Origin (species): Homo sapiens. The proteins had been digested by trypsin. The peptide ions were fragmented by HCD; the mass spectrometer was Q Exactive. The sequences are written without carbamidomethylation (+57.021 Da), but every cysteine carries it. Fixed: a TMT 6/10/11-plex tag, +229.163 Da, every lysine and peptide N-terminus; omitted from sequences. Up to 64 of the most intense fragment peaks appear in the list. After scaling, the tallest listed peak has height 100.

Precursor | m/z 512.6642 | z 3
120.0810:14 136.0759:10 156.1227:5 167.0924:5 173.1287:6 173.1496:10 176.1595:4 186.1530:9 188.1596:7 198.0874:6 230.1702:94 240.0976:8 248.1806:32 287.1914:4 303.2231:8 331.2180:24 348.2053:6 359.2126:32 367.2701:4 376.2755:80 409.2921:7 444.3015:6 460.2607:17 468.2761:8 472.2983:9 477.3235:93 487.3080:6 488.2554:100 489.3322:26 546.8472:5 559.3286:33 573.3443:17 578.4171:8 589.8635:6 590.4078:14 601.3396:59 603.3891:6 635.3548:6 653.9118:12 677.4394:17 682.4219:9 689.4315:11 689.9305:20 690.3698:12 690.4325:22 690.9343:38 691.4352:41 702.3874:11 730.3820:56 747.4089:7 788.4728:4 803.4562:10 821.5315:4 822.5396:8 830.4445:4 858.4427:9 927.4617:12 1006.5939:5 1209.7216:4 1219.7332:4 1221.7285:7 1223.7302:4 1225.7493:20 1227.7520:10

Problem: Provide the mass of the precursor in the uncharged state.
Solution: A neutral mass of 1534.971 Da follows from (m/z − 1.00728) × 3.

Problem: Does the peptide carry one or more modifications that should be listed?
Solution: The answer is no.

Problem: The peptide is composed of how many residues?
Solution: 7 residues.

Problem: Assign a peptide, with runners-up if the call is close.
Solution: TLDMIKK
P(correct): 0.99
Runners-up: none found

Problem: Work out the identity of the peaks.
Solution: 230.17 cleaved tag; 303.22 a1; 331.22 b1; 367.27 y2++; 376.28 y1; 444.30 b2; 489.33 y4++; 546.85 y5++; 559.33 b3; 603.39 y6++; 690.37 b4; 803.46 b5

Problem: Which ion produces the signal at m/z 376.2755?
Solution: It is y1 at m/z 376.2755: the last residue (K), charge 1+.

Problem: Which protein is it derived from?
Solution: Putative endoplasmin-like protein (HSP90B2P, Q58FF3), residues 125 to 131 (shared; other genes: 1).

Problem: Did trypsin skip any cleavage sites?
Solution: It contains 1, located after K6.

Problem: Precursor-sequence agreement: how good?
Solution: The calculated m/z comes out at 512.6648, for an error of -1.1 ppm.